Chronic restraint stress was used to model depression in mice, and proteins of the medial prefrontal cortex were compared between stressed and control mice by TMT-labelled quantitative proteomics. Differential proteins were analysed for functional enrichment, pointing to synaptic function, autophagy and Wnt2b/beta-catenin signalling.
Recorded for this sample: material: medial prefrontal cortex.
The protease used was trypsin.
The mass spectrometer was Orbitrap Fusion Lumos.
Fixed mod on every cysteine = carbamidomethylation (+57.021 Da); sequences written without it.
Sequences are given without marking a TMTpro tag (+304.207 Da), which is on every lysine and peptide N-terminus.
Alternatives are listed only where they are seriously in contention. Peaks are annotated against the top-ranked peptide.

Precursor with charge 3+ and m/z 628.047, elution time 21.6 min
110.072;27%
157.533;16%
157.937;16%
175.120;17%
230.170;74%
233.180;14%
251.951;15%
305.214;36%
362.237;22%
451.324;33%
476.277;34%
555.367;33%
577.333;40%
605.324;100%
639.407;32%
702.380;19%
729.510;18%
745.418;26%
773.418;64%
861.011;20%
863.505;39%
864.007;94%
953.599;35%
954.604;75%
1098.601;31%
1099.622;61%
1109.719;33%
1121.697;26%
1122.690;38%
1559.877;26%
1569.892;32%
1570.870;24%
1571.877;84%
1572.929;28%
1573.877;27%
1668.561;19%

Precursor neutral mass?
First m/z − 1.00728, then × 3: 1881.119 Da.

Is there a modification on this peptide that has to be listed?
Modifications to report: none.

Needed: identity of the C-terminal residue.
Residue: lysine (K).

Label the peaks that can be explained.
451.324 y1+, 1109.719 y4+, 555.367 y4++, 639.407 y6++, 362.237 b1+, 476.277 b2+, 605.324 b3+, 702.380 b4+, 773.418 b5+, 577.333 a3+, 745.418 a5+, 305.214 tag ion

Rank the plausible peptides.
GNEPAPEKK
P(correct): 99%

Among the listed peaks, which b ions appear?
b1, b2, b3, b4 and b5.